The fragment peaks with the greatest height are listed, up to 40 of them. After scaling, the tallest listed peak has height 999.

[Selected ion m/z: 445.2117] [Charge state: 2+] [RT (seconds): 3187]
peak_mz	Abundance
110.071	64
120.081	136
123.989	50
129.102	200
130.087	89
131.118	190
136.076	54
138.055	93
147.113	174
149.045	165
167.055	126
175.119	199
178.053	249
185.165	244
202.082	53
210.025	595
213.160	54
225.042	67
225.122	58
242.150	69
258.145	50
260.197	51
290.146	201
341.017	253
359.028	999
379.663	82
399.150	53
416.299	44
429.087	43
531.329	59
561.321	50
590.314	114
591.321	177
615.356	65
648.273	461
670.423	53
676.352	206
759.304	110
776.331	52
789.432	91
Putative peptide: LQGWDDR (confidence 95%)
Modifications: none | Chemical formula: C38H56N12O13 | Monoisotopic mass: 888.4090 Da | Precursor error: -0.1 ppm | Matched intensity: 20% | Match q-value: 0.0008 | Protein match: Protein THEM6 (Them6, Q80ZW2) | Residues: 123-129 | Stretches of unproven order: G3-D5
Annotation:
175.119 y1
290.146 y2
648.273 y5
776.331 y6
242.150 b2
759.304 y6-NH3
379.663 y6-H2O(2+)
225.122 b2-NH3

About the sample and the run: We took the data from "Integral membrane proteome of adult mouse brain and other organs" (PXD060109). Sample: Mus musculus. Proteolytic enzyme: trypsin.